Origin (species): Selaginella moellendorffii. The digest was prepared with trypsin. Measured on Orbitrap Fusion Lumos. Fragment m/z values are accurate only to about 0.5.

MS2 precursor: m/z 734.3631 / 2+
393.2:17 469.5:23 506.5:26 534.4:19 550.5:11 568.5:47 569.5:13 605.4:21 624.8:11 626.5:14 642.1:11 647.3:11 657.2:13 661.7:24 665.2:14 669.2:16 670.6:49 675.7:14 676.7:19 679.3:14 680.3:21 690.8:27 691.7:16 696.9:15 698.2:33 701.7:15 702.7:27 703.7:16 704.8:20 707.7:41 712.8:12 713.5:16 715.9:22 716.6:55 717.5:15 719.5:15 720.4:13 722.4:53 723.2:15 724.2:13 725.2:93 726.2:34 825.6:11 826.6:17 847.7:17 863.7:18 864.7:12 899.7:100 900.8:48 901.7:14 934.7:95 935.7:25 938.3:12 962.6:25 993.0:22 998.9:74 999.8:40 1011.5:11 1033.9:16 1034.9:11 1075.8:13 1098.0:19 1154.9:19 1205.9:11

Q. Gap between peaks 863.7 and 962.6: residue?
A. They sit 98.9 apart, and that matches valine (V) (residue mass 99.1).

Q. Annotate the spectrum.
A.
393.2  y3
506.5  y4
605.4  y5
847.7  y7
934.7  y8
1033.9  y9
1205.9  y11
534.4  b5
863.7  b8
962.6  b9
1075.8  b10
725.2  prec-H2O^2
864.7  b8 M+1
935.7  y8 M+1
1034.9  y9 M+1

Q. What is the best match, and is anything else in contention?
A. FDGDVSLEVIAM[Oxidation]R
Reliability: 0.98

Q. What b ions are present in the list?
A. b5, b8, b9 and b10.

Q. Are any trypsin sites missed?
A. No missed cleavages.

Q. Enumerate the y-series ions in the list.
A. y3, y4, y5, y7, y8, y9 and y11.

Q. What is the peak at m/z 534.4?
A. The peak at m/z 534.4 is the ion b5, which here means the first 5 residues (FDGDV), charge 1+.